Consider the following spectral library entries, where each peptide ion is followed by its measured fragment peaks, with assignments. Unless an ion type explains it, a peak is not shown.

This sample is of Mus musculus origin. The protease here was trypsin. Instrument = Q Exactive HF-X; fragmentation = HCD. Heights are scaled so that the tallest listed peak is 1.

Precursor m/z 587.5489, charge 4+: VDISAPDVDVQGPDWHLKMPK
187.107 = 0.48 a2
215.102 = 0.45 b2
226.155 = 0.22 y2-H2O
244.165 = 1.00 y2
312.155 = 0.19 internal PDV
375.206 = 0.34 y3
427.182 = 0.85 internal PDVD
468.243 = 0.19 b5-H2O
470.264 = 0.18 y7++
486.255 = 0.37 b5
503.301 = 0.18 y4
576.306 = 0.17 y9++
604.817 = 0.83 y10++
616.380 = 0.15 y5
621.308 = 0.18 y16+++
659.837 = 0.16 y11-H2O++
660.329 = 0.71 y11-NH3++
668.840 = 0.29 y11++
698.334 = 0.20 b7
718.378 = 0.19 y12++
753.435 = 0.15 y6
775.893 = 0.33 y13++
912.420 = 0.16 b9
931.461 = 0.25 y16++
939.510 = 0.19 y7
1208.614 = 0.14 y10
Chance of being right: 0.99

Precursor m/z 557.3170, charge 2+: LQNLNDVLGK
84.045 = 0.13 immonium Q-NH3
84.081 = 0.43 immonium K-NH3
86.097 = 1.00 immonium L/I
129.102 = 0.99 y1-H2O
130.086 = 0.11 y1-NH3
147.112 = 0.18 y1
204.135 = 0.06 y2
225.122 = 0.06 b2-NH3
242.150 = 0.08 b2
314.176 = 0.05 y6-H2O++
317.218 = 0.06 y3
645.351 = 0.10 y6
872.473 = 0.10 y8
Chance of being right: 0.99